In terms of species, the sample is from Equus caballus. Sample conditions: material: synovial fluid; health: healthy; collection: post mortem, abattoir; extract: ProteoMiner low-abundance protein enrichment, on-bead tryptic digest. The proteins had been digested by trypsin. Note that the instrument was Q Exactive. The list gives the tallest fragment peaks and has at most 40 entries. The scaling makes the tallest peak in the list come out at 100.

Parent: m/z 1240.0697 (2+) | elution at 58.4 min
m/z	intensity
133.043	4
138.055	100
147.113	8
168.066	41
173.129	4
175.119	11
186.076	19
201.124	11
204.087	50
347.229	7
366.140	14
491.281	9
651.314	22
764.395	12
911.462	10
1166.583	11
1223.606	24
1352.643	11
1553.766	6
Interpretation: VTFSC(+57.02)SGGMSLEGPSAFLC(+57.02)GSSLK
Match confidence: fairly confident, 90%
Close rivals: -
Theoretical neutral mass: 2478.1229 Da; Protein's organism: Equus caballus
Peaks accounted for: 133.043 = immonium C(cam) | 147.113 = y1+ | 173.129 = a2+ | 201.124 = b2+ | 347.229 = y3+ | 491.281 = y5+ | 651.314 = y6+ | 764.395 = y7+ | 911.462 = y8+ | 1166.583 = y11+ | 1223.606 = y12+ | 1352.643 = y13+